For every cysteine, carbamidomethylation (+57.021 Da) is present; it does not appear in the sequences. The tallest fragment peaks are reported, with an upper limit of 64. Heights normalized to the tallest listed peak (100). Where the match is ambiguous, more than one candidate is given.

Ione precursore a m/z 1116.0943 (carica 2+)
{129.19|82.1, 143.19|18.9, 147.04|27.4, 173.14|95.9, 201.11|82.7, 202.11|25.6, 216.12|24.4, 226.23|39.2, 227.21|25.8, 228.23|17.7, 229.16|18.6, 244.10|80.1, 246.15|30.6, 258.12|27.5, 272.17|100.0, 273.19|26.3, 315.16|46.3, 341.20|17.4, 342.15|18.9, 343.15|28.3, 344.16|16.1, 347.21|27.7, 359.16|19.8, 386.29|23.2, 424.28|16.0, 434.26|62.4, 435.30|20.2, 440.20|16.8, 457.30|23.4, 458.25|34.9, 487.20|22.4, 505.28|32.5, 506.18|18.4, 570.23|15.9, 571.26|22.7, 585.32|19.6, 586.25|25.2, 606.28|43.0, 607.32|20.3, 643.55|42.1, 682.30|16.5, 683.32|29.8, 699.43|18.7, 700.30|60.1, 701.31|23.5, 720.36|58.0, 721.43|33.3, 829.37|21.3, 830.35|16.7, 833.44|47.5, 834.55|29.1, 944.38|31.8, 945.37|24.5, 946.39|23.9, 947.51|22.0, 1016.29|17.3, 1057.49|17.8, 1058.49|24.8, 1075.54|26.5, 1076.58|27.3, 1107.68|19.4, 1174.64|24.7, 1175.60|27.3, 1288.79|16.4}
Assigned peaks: y1+ +K = 147.04, y2+ +V = 246.15, y3+ +T = 347.21, y4+ +S = 434.26, y5+ +A = 505.28, y6+ +T = 606.28, y7+ +N = 720.36, y8+ +I = 833.44, y10+ +EI = 1075.54, y11+ +V = 1174.64, y19++ = 1016.29, b2+ +SI = 201.11, b3+ +A = 272.17, b4+ +A = 343.15, b5+ +D = 458.25, b6+ +K = 586.25, b7+ +N = 700.30, b8+ +E = 829.37, b9+ +D = 944.38, b10+ +I = 1057.49, b12++ +VE = 643.55, y2-NH3+ = 229.16, y5-H2O+ = 487.20, y10-NH3+ = 1058.49, b5-H2O+ = 440.20, b7-H2O+ = 682.30, b7-NH3+ = 683.32, a2+ = 173.14, a3+ = 244.10, a4+ = 315.16, y4+ isotope = 435.30, y6+ isotope = 607.32, b7+ isotope = 701.31, y7+ isotope = 721.43, y8+ isotope = 834.55, b9+ isotope = 945.37
What it could be: {"SIAADKNEDIVEIINTASTVK": "very high"}
Formula: C95H163N25O36
Monoisotopic mass: 2230.1693 Da
Error: +2.1 ppm
Protein: Putative DNA-directed RNA polymerase beta' subunit (SPN3US_0035, G5DEC8)
Organism: Salmonella phage
Stretches of unproven order: S1-I2

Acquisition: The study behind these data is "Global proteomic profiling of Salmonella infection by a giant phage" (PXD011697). Sample source (organism): Salmonella phage SPN3US. Conditions of this sample: material: cells; medium: M9CA medium with glucose. Cleavage enzyme: trypsin. Instrument for these spectra: Orbitrap Fusion Lumos. The fragment scans are low resolution (about ±0.5 m/z).